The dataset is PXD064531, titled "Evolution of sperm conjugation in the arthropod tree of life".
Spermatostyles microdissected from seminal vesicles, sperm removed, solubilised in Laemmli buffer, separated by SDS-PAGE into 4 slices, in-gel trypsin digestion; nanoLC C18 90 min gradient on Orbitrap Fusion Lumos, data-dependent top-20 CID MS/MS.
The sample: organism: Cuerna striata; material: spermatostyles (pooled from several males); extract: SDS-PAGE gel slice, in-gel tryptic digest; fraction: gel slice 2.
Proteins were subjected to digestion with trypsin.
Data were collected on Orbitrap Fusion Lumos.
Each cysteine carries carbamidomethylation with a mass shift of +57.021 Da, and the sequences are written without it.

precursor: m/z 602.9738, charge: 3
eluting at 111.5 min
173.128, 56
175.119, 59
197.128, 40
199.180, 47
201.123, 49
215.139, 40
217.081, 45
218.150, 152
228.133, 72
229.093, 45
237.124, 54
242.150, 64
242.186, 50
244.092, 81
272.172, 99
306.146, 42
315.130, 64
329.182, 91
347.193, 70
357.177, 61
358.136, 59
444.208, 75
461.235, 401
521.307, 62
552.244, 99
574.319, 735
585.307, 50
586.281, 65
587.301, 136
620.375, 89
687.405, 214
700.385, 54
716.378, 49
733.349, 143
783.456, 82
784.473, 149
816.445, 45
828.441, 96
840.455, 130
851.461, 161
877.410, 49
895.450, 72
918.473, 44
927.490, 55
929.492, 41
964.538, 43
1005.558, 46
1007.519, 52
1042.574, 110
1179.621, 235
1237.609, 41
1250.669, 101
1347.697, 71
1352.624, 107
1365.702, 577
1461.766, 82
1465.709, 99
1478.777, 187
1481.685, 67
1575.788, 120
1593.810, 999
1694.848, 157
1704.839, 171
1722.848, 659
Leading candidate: KNFLDDFSGYVNFLK
Match confidence: fairly high
Mods: none; Precursor mass error: +0.4 ppm; Cleavages seen: 5 of 14; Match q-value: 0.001; Stretches of unproven order: K1-D6, G9-Y10, N12-K15
Peak identities: 521.307: y4, 620.375: y5, 733.349: b6, 840.455: y7, 927.490: y8
Probably mixed in: KLESELQTLHADLDELLNEAK, charge 4, m/z 603.07; its peaks: 218.150: y2, 242.186: b2, 347.193: y3, 461.235: y4, 574.319: y5, 587.301: b5, 687.405: y6, 700.385: b6, 816.445: y7, 828.441: b7, 929.492: b8, 1042.574: b9, 1250.669: b11, 1365.702: b12, 1478.777: b13, 1593.810: b14, 1722.848: b15